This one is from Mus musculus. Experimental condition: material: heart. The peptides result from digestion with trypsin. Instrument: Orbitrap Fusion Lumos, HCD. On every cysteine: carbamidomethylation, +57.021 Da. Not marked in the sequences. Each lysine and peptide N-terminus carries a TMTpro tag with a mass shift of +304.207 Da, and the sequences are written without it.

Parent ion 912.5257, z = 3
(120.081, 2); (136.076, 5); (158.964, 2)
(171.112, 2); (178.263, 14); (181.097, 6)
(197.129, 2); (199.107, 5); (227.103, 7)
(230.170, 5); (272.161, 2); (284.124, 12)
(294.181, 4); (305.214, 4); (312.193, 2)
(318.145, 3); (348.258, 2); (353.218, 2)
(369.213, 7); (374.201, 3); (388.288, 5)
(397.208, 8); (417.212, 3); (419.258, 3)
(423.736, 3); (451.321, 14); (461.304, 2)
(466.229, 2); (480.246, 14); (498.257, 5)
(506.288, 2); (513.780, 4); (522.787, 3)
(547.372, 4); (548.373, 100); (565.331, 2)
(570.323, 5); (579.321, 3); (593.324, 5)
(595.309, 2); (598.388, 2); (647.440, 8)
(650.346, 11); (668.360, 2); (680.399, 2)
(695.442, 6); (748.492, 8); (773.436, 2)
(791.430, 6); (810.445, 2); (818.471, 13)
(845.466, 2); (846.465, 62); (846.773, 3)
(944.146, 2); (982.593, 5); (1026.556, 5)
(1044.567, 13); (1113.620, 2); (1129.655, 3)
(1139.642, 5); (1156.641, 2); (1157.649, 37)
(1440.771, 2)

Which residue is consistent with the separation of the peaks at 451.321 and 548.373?
Delta = 97.052; match: proline (P) (residue mass 97.053).

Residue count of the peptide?
21 amino acid residues.

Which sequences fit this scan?
1) NSSGPVPTLPEGITVAYTVPK | 0.99

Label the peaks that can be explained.
451.32	y1
548.37	y2
647.44	y3
748.49	y4
982.59	y6
419.26	b1
506.29	b2
593.32	b3
650.35	b4
846.47	b6
1044.57	b8
1157.65	b9
1440.77	b12
1026.56	b8-H2O
1139.64	b9-H2O
565.33	a3
818.47	a6
1129.66	a9
171.11	internal-GI
181.10	internal-PT-H2O
197.13	internal-PV
199.11	internal-PT
227.10	internal-PE
272.16	internal-GIT
284.12	internal-PEG
294.18	internal-PVP
312.19	internal-PTL
397.21	internal-LPEG
498.26	internal-PEGIT
595.31	internal-PTLPEG
136.08	imm. Y
305.21	intact tag

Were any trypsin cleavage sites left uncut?
Zero missed sites.